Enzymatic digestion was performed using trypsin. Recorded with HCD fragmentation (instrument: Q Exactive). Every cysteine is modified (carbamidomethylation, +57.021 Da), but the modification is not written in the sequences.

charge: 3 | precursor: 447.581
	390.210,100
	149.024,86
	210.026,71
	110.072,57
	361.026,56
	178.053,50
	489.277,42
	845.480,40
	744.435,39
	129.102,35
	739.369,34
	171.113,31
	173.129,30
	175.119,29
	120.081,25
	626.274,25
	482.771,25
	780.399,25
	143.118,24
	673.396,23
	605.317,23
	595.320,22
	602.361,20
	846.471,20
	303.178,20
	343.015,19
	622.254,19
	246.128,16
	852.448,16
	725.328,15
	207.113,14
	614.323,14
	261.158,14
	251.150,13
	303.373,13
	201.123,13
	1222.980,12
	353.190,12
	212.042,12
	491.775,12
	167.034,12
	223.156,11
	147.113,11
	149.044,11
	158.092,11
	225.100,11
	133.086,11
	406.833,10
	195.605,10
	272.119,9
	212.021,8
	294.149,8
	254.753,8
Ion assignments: y1 +R at 175.119 | y3 +GA at 303.178 | y4 +S at 390.210 | y4^2 at 195.605 | y5 +V at 489.277 | y6 +L at 602.361 | y7 +A at 673.396 | y8 +A at 744.435 | y9 +T at 845.480 | y10^2 +H at 491.775 | y13^2 +SAS at 614.323 | b2 +LS at 201.123 | b8 at 739.369 | b9 +L at 852.448 | y1-NH3 at 158.092 | y10-H2O^2 at 482.771 | y13-H2O^2 at 605.317 | a2 at 173.129 | int(SH) at 225.100 | imm(H) at 110.072
First choice: LSASHTAALVSGAR (almost certain, 99%)
Mods: none
Monoisotopic mass: 1339.7208 Da
Intensity explained: 44%
Cleavages seen: 11 of 13
Precursor neutral mass: 1339.721 Da
Order not fixed by the main ion series: A3-S4, G12-A13